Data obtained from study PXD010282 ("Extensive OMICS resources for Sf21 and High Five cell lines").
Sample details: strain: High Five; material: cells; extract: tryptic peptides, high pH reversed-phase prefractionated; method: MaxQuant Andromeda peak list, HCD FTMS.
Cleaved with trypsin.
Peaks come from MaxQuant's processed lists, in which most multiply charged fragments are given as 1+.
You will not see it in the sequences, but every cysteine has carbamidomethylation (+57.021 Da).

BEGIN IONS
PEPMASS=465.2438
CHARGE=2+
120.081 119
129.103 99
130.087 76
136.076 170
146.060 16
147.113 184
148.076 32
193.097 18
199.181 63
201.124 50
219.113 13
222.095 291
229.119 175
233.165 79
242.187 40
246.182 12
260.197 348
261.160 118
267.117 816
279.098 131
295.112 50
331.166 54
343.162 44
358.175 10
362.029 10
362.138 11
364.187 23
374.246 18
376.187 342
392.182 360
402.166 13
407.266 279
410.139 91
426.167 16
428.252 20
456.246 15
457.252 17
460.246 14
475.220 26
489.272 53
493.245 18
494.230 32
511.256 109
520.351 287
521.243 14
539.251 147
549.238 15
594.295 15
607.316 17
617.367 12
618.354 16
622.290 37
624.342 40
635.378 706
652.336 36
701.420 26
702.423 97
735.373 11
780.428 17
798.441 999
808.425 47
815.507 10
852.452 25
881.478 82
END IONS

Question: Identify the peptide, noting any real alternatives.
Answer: MYDLFLK
Reliability: 99%

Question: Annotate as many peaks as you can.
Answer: immonium F = 120.081, y1-H2O+ = 129.103, y1-NH3+ = 130.087, immonium Y = 136.076, y1+ = 147.113, int DL-CO = 201.124, int DL = 229.119, int LF-CO = 233.165, y2-H2O+ = 242.187, y2+ = 260.197, int LF = 261.160, a2+ = 267.117, int YD = 279.098, b2+ = 295.112, int LFL = 374.246, int DLF = 376.187, int YDL = 392.182, y3+ = 407.266, b3+ = 410.139, int DLFL = 489.272, y4+ = 520.351, int YDLF = 539.251, y5-H2O+ = 617.367, y5-NH3+ = 618.354, y5+ = 635.378, y6-H2O+ = 780.428, y6+ = 798.441

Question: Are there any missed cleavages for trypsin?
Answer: None were missed.

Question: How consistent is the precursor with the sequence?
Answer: Theory gives m/z 465.2437; the error is then +0.2 ppm.

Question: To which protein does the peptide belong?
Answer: Succinate--CoA ligase [ADP-forming] subunit beta, mitochondrial (SFRICE_002783, A0A2H1WGI7, Spodoptera frugiperda), residues 226 to 232; it is shared, with other genes numbering 2.

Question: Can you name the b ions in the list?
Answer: b2 and b3.